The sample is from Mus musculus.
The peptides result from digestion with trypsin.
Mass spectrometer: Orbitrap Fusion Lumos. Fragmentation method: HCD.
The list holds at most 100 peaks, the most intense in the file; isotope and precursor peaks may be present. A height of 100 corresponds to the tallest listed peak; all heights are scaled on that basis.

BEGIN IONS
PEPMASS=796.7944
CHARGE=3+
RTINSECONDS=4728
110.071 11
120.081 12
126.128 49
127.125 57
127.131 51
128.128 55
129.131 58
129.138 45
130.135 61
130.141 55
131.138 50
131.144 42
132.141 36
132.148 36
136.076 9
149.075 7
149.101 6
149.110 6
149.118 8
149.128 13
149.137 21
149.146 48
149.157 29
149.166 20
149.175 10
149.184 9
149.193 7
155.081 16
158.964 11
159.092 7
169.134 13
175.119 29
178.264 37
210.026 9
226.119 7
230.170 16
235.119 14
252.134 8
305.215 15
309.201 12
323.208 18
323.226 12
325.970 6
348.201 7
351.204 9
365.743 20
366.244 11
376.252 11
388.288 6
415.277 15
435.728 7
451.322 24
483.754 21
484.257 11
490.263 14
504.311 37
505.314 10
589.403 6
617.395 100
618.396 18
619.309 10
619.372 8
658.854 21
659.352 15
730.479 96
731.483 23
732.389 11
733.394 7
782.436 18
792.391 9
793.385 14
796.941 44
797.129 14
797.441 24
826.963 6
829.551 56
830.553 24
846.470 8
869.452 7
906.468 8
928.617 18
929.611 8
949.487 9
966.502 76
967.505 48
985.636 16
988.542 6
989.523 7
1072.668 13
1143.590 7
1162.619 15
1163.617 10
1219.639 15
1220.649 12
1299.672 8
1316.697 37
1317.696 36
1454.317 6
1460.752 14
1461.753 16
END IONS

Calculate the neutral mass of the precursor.
2387.361 Da, which is the difference m/z − 1.00728 multiplied by 3.

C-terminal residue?
Arginine [R].

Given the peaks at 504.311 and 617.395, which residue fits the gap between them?
gap=113.084; residue=leucine or isoleucine (L/I); residue mass=113.084

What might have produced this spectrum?
(+304.21)-AQLLVVGSPGPVPHLELSDR [0.99]

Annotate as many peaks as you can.
- 110.071: immonium H
- 126.128: reporter ion
- 127.125: reporter ion
- 127.131: reporter ion
- 128.128: reporter ion
- 129.131: reporter ion
- 129.138: reporter ion
- 130.135: reporter ion
- 130.141: reporter ion
- 131.138: reporter ion
- 131.144: reporter ion
- 132.141: reporter ion
- 132.148: reporter ion
- 155.081: internal PG
- 175.119: y1
- 235.119: internal PH
- 252.134: internal PGP
- 305.215: cleaved tag
- 348.201: internal PHL
- 351.204: internal PGPV
- 376.252: b1
- 483.754: y8^2
- 484.257: y8^2+i
- 490.263: y4
- 504.311: b2
- 505.314: b2+i
- 589.403: a3
- 617.395: b3
- 618.396: b3+i
- 619.309: y5
- 658.854: y12^2
- 659.352: y12^2+i
- 730.479: b4
- 731.483: b4+i
- 732.389: y6
- 733.394: y6+i
- 829.551: b5
- 830.553: b5+i
- 869.452: y7
- 928.617: b6
- 966.502: y8
- 967.505: y8+i
- 985.636: b7
- 1072.668: b8
- 1162.619: y10
- 1163.617: y10+i
- 1219.639: y11
- 1220.649: y11+i
- 1299.672: y12-NH3
- 1316.697: y12
- 1317.696: y12+i
- 1460.752: y14
- 1461.753: y14+i

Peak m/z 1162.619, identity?
The signal at m/z 1162.619 is annotated y10: the last 10 residues (PVPHLELSDR), charge 1+.

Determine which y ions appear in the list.
y1, y4, y5, y6, y7, y8, y10, y11, y12 and y14.

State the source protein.
Neural cell adhesion molecule L1 (L1cam, P11627), residues 603 to 622.